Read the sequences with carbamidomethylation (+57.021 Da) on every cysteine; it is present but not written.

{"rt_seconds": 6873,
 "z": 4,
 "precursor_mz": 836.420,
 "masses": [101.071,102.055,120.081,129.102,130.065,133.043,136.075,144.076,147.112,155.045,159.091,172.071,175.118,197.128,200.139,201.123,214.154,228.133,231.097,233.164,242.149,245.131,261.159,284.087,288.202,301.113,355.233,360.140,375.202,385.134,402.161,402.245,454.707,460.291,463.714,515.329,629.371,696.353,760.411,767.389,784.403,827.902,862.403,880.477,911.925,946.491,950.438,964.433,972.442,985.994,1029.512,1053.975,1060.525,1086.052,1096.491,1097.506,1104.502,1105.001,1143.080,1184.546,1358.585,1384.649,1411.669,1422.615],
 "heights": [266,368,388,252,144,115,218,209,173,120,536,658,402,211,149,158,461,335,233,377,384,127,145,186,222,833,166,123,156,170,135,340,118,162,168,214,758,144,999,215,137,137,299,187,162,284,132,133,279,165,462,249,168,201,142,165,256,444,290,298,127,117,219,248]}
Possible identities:
1. QLTEEQNTLNISFQQATHQLEEKENQIK as its M+1 isotope (strong)
Explained intensity: 22%
Protein: Golgin subfamily A member 4 (GOLGA4, Q13439)
Location: 1280-1307
Taxon: Homo sapiens
Matched peaks: a1 (101.071); immonium E (102.055); immonium F (120.081); y1-H2O (129.102); y1 (147.112); a2 (214.154); b2 (242.149); y13 2+ (784.403); y16 2+ (985.994); y17 2+ (1029.512); y18 2+ (1086.052); y19 2+ (1143.080); b24-H2O 2+ (1411.669)

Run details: Sampled organism(s): Homo sapiens. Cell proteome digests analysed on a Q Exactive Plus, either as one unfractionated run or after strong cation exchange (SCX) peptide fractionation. Sample details: method: strong cation exchange fractionation; extract: strong cation exchange peptide fraction; fraction: SCX fraction 5. Proteins were cut into peptides with trypsin. Fragmentation: HCD.